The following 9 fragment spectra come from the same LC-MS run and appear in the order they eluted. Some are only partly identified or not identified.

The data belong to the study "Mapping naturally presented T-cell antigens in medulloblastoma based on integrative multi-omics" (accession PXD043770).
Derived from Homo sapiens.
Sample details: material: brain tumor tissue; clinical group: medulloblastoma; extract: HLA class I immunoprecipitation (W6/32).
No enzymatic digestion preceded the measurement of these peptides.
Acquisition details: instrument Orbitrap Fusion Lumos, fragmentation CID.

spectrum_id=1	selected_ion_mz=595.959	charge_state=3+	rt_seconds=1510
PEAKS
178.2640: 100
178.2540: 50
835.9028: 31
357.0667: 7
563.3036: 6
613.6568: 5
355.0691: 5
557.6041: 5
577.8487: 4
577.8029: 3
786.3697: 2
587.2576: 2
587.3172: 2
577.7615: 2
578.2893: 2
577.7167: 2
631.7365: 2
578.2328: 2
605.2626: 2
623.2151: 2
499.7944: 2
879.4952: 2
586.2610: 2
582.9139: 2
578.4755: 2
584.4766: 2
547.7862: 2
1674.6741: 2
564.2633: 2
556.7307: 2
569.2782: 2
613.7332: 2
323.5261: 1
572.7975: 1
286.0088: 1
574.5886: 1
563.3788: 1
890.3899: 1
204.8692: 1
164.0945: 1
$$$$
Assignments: no ion series assigned
Possible sequences: unknown

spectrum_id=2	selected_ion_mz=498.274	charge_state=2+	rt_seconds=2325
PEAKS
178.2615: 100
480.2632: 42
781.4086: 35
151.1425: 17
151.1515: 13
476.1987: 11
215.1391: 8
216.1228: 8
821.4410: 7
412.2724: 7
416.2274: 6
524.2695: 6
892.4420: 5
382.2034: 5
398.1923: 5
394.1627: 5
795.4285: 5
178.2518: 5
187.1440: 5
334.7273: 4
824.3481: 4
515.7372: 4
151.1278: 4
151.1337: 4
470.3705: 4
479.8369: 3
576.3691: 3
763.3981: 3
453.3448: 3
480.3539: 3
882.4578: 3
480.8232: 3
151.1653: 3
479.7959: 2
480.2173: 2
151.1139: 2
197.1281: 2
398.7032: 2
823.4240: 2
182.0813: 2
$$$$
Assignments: 187.14 [a2], 197.13 [b2-H2O], 215.14 [b2], 382.20 [y7-H2O²⁺], 524.27 [y4], 763.40 [y7-H2O], 781.41 [y7], 882.46 [y8]
Possible sequences: {"LTSGIFETK": "leaning, 80%"}

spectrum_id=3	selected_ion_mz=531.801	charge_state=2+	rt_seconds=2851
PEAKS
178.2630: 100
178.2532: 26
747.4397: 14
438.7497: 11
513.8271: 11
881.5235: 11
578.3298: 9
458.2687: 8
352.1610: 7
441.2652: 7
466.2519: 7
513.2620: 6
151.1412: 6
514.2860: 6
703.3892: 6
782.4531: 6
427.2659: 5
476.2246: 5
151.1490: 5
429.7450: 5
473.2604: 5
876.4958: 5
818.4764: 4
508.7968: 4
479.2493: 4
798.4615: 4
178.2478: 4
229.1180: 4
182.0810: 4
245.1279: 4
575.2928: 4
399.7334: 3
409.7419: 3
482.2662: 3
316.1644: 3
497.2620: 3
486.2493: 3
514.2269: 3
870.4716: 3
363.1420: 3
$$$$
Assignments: 182.08 [y1], 245.13 [b2], 316.16 [b3], 409.74 [y8²⁺], 441.27 [b9²⁺], 458.27 [y9²⁺], 747.44 [y7], 782.45 [b8], 818.48 [y8], 881.52 [b9]
Possible sequences: {"FPAPAKAVVY": "fairly confident, 90%"}
Mods: none | Bond coverage: 5 of 9 | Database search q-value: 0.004

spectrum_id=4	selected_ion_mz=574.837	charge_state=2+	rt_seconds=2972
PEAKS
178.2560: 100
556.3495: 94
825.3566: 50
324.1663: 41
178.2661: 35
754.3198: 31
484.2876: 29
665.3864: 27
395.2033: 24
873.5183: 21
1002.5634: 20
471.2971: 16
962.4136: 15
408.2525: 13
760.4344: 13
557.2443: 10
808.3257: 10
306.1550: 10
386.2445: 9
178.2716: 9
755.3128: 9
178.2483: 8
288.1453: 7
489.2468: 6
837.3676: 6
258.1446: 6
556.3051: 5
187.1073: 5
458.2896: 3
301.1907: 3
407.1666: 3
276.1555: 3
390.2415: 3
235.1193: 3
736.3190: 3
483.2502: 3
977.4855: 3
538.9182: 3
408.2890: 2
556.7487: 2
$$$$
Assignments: 258.14 [y2-H2O], 276.16 [y2], 484.29 [b4], 665.39 [y5], 760.43 [b6], 873.52 [b7], 1002.56 [b8]
Possible sequences: {"RIVDYLLEK": "leaning, 80%"}

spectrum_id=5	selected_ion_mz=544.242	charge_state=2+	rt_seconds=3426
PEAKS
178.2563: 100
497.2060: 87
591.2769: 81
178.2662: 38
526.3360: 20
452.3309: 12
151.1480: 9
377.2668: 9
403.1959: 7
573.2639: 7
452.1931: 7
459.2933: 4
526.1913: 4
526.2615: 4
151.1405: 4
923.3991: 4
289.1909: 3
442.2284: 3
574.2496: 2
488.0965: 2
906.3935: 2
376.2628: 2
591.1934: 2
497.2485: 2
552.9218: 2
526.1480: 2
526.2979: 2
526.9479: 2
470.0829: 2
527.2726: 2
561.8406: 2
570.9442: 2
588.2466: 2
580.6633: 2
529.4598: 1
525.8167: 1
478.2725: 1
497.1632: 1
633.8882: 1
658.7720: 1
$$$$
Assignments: no ion series assigned
Possible sequences: no reliable match

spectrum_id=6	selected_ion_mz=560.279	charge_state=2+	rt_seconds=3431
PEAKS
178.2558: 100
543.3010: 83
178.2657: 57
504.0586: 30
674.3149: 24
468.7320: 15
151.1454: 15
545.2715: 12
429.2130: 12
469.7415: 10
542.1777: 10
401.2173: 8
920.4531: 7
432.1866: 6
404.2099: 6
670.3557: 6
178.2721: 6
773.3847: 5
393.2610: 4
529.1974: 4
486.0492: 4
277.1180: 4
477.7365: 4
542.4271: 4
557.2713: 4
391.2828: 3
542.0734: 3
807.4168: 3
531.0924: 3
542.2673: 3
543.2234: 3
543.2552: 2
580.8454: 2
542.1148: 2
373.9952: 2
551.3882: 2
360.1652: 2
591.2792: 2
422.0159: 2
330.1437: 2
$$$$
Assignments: 277.12 [y2-H2O], 330.14 [b3-NH3], 404.21 [b7-H2O²⁺], 429.21 [b4-NH3], 432.19 [y3], 468.73 [b8-H2O²⁺], 477.74 [b8²⁺], 545.27 [y4], 557.27 [b5-H2O], 670.36 [b6-H2O], 674.31 [y5], 773.38 [y6], 807.42 [b7-H2O], 920.45 [y7]
Possible sequences: {"QAFVELHEF": "confident, 99%"}
Mods: none | Bond coverage: 6 of 8 | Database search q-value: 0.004

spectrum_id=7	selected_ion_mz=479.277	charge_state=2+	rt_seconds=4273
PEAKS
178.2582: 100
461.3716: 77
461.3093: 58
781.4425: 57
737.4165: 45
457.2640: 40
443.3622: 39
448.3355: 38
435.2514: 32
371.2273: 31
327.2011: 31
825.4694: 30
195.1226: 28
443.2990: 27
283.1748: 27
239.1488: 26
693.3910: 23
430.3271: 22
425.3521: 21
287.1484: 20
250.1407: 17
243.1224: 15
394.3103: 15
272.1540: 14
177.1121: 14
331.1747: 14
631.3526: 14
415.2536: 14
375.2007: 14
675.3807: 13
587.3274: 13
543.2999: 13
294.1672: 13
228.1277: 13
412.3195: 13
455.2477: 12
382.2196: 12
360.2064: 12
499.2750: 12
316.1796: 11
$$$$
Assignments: no ion series assigned
Possible sequences: no peptide assigned

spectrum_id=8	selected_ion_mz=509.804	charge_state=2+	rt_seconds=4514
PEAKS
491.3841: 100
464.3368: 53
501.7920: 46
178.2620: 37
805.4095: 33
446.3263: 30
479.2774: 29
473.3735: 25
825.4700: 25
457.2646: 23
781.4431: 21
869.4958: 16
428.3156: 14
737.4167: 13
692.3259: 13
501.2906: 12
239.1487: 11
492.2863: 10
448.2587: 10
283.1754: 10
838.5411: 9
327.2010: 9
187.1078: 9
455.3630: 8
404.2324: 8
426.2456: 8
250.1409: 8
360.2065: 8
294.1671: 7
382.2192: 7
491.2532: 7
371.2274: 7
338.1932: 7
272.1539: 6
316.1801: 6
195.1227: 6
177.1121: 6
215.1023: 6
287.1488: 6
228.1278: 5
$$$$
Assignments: no ion series assigned
Possible sequences: no peptide assigned

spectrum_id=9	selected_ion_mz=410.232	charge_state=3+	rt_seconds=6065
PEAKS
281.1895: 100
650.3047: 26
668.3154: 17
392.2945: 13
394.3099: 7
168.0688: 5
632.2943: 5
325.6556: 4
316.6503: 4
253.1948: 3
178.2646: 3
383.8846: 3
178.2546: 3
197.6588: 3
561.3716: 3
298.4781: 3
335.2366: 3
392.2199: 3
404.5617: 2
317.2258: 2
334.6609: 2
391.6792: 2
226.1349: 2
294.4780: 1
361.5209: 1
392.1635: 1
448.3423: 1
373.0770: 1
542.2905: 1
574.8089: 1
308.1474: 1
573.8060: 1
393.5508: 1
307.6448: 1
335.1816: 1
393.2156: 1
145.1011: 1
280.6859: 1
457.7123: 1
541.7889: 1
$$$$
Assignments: no ion series assigned
Possible sequences: no reliable match